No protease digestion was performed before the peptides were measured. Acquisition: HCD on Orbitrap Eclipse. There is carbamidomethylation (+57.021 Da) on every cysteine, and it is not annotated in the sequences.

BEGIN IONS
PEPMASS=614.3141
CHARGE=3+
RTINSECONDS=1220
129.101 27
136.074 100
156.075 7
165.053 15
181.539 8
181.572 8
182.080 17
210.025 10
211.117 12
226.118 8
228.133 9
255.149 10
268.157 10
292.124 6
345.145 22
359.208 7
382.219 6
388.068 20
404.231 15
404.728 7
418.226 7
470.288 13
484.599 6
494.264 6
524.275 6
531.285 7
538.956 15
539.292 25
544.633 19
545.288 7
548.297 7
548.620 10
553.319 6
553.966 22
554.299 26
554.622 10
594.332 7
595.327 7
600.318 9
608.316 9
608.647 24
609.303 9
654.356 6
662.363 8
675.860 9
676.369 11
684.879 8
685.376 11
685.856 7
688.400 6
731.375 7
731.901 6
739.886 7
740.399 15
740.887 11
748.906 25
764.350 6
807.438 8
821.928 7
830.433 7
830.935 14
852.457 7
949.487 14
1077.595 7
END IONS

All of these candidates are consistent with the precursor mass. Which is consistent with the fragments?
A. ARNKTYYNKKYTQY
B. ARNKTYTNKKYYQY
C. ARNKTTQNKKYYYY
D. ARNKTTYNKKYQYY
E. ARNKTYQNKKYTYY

Select D (ARNKTTYNKKYQYY). b and y ions matched to peaks: 3 for A, 9 for B, 5 for C, 11 for D and 5 for E.

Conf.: firm, 99%
Peak annotations:
- 136.074: Imm-Y
- 554.299: b5-NH3
- 748.906: b12²⁺
- 539.292: b9²⁺
- 608.647: prec-NH3³⁺
- 345.145: y2
- 182.080: y1
- 740.399: b12-NH3²⁺
- 949.487: b8
- 830.935: b13²⁺+i
- 470.288: b4
- 211.117: b2-NH3
- 676.369: b11-NH3²⁺
- 685.376: b11²⁺+i
- 675.860: b11-H2O²⁺
- 608.316: prec-H2O³⁺
- 684.879: b11²⁺
- 830.433: b13²⁺
- 821.928: b13-NH3²⁺
- 418.226: b7²⁺
- 739.886: b12-H2O²⁺
- 1077.595: b9
- 594.332: b10-H2O²⁺
- 494.264: int(KTTY)
- 764.350: y5
- 654.356: b6-H2O
- 553.319: b5-H2O